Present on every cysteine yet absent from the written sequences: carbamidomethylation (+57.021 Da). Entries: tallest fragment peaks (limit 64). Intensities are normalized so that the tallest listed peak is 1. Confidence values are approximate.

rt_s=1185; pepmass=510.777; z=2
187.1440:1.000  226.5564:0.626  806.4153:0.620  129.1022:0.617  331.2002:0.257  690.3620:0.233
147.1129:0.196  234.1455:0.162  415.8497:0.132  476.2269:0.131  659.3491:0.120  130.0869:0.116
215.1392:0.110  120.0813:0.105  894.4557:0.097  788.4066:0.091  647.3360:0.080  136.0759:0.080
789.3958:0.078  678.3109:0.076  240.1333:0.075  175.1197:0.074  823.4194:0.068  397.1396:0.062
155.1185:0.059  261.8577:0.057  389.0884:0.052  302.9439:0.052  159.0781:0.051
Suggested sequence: TIFGRDPSK
Match confidence: 0.99
PTMs: none; Chemical formula: C45H73N13O14; Monoisotopic mass: 1019.5400 Da; Share of listed intensity explained: 70%; Bond coverage: 5 of 8; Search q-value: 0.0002; Observed mass: 1019.539 Da; Order taken from the database: T1-I2, G4-D6
Fragment matches:
- 147.1129: y(1)
- 234.1455: y(2)
- 331.2002: y(3)
- 659.3491: y(6)
- 806.4153: y(7)
- 215.1392: b(2)
- 690.3620: b(6)
- 129.1022: y(1)-H2O
- 130.0869: y(1)-NH3
- 788.4066: y(7)-H2O
- 789.3958: y(7)-NH3
- 187.1440: a(2)
- 476.2269: int. FGRD
- 120.0813: F immonium

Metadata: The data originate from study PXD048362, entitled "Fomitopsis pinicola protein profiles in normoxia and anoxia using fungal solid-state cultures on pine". Taxonomy: Fomitopsis pinicola. Enzyme used for proteolysis: trypsin. Instrument = Orbitrap Exploris 480.